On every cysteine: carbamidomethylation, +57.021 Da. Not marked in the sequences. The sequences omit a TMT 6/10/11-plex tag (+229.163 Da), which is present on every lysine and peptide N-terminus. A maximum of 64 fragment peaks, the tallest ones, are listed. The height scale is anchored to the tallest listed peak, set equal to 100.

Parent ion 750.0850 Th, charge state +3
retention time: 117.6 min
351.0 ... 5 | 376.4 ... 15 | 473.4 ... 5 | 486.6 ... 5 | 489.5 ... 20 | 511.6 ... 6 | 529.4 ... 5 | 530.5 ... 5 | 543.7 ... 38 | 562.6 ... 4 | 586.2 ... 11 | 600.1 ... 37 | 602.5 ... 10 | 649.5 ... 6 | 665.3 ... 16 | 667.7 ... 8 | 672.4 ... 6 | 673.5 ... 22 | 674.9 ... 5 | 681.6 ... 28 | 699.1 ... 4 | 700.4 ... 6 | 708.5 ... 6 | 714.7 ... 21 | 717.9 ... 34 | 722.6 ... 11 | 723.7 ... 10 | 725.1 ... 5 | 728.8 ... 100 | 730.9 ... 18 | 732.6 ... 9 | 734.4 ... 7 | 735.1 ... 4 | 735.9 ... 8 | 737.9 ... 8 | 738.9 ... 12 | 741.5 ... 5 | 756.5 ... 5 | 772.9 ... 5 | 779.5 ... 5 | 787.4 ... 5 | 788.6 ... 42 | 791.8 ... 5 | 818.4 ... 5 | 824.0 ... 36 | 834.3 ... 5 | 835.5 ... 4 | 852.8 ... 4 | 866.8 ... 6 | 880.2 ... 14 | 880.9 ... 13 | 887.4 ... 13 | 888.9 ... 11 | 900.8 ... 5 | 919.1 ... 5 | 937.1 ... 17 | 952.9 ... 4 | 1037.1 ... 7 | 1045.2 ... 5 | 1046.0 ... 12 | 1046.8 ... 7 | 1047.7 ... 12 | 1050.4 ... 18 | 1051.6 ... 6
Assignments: 376.4 -> y1, 489.5 -> y2, 602.5 -> y3, 673.5 -> y4, 888.9 -> y13++, 543.7 -> b7++, 600.1 -> b8++, 681.6 -> b9++, 730.9 -> b10++, 824.0 -> b12++, 788.6 -> y5 or b11++
Top hit: EIM[Oxidation]SQHNIYVDALLK
How sure: 99%
Mods: oxidation on M3; Calculated monoisotopic mass: 2247.2339 Da; Mass error: -0.3 ppm; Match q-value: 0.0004; From protein: Syndetin (VPS50, Q96JG6)

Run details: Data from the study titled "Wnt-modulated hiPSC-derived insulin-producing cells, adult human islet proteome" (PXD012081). The specimen is from Homo sapiens. Digestion enzyme: trypsin. Mass spectrometer Orbitrap Fusion, fragmentation CID. Fragments were measured at unit resolution, so match them within 0.5 m/z.